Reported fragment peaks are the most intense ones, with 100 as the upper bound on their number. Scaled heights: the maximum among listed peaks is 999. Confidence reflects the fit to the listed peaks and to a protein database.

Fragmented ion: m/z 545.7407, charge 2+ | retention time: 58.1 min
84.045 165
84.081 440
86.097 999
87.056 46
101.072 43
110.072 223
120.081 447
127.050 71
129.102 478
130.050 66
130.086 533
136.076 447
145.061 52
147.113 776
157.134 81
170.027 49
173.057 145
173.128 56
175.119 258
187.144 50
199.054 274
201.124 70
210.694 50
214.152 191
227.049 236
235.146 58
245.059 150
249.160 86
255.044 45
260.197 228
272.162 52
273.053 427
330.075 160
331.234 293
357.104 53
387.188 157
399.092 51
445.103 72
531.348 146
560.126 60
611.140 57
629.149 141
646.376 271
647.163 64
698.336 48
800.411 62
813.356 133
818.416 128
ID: C[Pyro-carbamidomethyl]EGDDSIAIK
Match confidence: fair, 75%
Precursor neutral mass: 1089.467 Da
Interpreted peaks:
mz,ion
147.113,y1
260.197,y2
331.234,y3
531.348,y5
646.376,y6
818.416,y8
273.053,b2
330.075,b3
445.103,b4
560.126,b5
647.163,b6
129.102,y1-H2O
130.086,y1-NH3
800.411,y8-H2O
255.044,b2-H2O
629.149,b6-H2O
245.059,a2
145.061,int GD-CO
173.057,int GD
173.128,int SI-CO
201.124,int SI
272.162,int SIA
387.188,int DSIA
84.045,Imm-E-H2O
84.081,Imm-K-NH3
86.097,Imm-L/I

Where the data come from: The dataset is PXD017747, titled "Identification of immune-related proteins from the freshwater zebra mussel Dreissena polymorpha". The sample was obtained from Dreissena polymorpha. Proteins were subjected to digestion with trypsin. The peptides were measured on Q Exactive HF.